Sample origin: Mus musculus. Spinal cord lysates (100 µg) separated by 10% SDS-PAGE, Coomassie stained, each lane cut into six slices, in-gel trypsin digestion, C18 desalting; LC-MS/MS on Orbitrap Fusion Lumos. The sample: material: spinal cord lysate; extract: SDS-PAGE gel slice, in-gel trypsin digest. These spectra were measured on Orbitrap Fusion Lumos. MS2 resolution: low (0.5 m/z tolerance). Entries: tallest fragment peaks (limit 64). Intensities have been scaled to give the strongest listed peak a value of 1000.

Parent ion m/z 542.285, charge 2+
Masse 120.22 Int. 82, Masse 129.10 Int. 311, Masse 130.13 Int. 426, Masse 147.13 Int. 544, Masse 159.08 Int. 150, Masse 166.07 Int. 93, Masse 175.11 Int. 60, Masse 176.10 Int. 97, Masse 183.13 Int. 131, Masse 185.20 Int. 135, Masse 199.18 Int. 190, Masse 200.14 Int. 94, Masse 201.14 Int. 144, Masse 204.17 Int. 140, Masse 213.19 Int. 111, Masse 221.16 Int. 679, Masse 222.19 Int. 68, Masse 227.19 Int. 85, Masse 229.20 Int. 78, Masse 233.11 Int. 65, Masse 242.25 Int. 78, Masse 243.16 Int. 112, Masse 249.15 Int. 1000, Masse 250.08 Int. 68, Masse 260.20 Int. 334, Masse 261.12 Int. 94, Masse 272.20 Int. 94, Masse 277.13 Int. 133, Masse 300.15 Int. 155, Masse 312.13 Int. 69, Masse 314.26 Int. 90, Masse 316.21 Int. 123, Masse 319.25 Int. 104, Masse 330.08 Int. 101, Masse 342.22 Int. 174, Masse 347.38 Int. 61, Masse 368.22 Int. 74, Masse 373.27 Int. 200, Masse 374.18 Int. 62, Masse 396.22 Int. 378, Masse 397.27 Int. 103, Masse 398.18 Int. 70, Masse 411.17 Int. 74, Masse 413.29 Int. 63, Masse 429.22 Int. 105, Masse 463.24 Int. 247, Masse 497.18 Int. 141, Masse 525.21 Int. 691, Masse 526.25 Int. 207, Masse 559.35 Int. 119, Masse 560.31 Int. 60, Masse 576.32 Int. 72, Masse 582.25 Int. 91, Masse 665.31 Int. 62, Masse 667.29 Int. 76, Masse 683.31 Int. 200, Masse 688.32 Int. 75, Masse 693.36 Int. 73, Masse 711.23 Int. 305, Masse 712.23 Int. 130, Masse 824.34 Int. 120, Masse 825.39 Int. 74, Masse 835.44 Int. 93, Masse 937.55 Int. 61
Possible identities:
1. (-nh3)-QHFEWLLK (0.99)
Mods: ammonia loss on the N-terminus
Bonds covered: 6 of 7
Neutral mass: 1082.555 Da
Order not fixed by the main ion series: Q1-H2
Peak assignments:
Masse 120.22 Int. 82 imm. F, Masse 129.10 Int. 311 y1-H2O, Masse 130.13 Int. 426 y1-NH3, Masse 147.13 Int. 544 y1, Masse 159.08 Int. 150 imm. W, Masse 166.07 Int. 93 unassigned, Masse 175.11 Int. 60 unassigned, Masse 176.10 Int. 97 unassigned, Masse 183.13 Int. 131 unassigned, Masse 185.20 Int. 135 unassigned, Masse 199.18 Int. 190 unassigned, Masse 200.14 Int. 94 unassigned, Masse 201.14 Int. 144 unassigned, Masse 204.17 Int. 140 unassigned, Masse 213.19 Int. 111 unassigned, Masse 221.16 Int. 679 a2, Masse 222.19 Int. 68 unassigned, Masse 227.19 Int. 85 unassigned, Masse 229.20 Int. 78 unassigned, Masse 233.11 Int. 65 unassigned, Masse 242.25 Int. 78 y2-H2O, Masse 243.16 Int. 112 y2-NH3, Masse 249.15 Int. 1000 b2, Masse 250.08 Int. 68 unassigned, Masse 260.20 Int. 334 y2, Masse 261.12 Int. 94 unassigned, Masse 272.20 Int. 94 unassigned, Masse 277.13 Int. 133 unassigned, Masse 300.15 Int. 155 unassigned, Masse 312.13 Int. 69 unassigned, Masse 314.26 Int. 90 unassigned, Masse 316.21 Int. 123 unassigned, Masse 319.25 Int. 104 unassigned, Masse 330.08 Int. 101 unassigned, Masse 342.22 Int. 174 unassigned, Masse 347.38 Int. 61 unassigned, Masse 368.22 Int. 74 a3, Masse 373.27 Int. 200 y3, Masse 374.18 Int. 62 y3 M+1, Masse 396.22 Int. 378 b3, Masse 397.27 Int. 103 b3 M+1, Masse 398.18 Int. 70 unassigned, Masse 411.17 Int. 74 unassigned, Masse 413.29 Int. 63 unassigned, Masse 429.22 Int. 105 unassigned, Masse 463.24 Int. 247 unassigned, Masse 497.18 Int. 141 a4, Masse 525.21 Int. 691 b4, Masse 526.25 Int. 207 b4 M+1, Masse 559.35 Int. 119 y4, Masse 560.31 Int. 60 y4 M+1, Masse 576.32 Int. 72 unassigned, Masse 582.25 Int. 91 unassigned, Masse 665.31 Int. 62 unassigned, Masse 667.29 Int. 76 unassigned, Masse 683.31 Int. 200 a5, Masse 688.32 Int. 75 y5, Masse 693.36 Int. 73 b5-H2O, Masse 711.23 Int. 305 b5, Masse 712.23 Int. 130 b5 M+1, Masse 824.34 Int. 120 b6, Masse 825.39 Int. 74 b6 M+1, Masse 835.44 Int. 93 y6, Masse 937.55 Int. 61 b7